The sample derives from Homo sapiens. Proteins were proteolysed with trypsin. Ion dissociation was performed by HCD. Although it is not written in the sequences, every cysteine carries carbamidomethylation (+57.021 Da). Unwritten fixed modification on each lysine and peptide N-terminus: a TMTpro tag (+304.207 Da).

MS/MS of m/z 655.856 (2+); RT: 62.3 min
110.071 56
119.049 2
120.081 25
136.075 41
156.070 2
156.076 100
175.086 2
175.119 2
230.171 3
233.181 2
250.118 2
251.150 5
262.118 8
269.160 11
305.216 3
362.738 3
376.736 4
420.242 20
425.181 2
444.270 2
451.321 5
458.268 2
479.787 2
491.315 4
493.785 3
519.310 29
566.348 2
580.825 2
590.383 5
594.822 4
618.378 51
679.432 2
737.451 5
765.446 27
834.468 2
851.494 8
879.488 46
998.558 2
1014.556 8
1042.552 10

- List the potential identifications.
  DVVFNYLH (prob. 0.99)

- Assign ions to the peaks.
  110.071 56 imm(H)
119.049 2 unassigned
120.081 25 imm(F)
136.075 41 imm(Y)
156.070 2 unassigned
156.076 100 y1
175.086 2 unassigned
175.119 2 unassigned
230.171 3 unassigned
233.181 2 unassigned
250.118 2 unassigned
251.150 5 y2-H2O
262.118 8 internal FN
269.160 11 y2
305.216 3 whole tag
362.738 3 unassigned
376.736 4 unassigned
420.242 20 b1
425.181 2 internal FNY
444.270 2 unassigned
451.321 5 unassigned
458.268 2 unassigned
479.787 2 unassigned
491.315 4 a2
493.785 3 unassigned
519.310 29 b2
566.348 2 unassigned
580.825 2 unassigned
590.383 5 a3
594.822 4 unassigned
618.378 51 b3
679.432 2 unassigned
737.451 5 a4
765.446 27 b4
834.468 2 unassigned
851.494 8 a5
879.488 46 b5
998.558 2 unassigned
1014.556 8 a6
1042.552 10 b6

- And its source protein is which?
  Cytochrome b-c1 complex subunit 1, mitochondrial (UQCRC1, P31930), residues 181 to 188.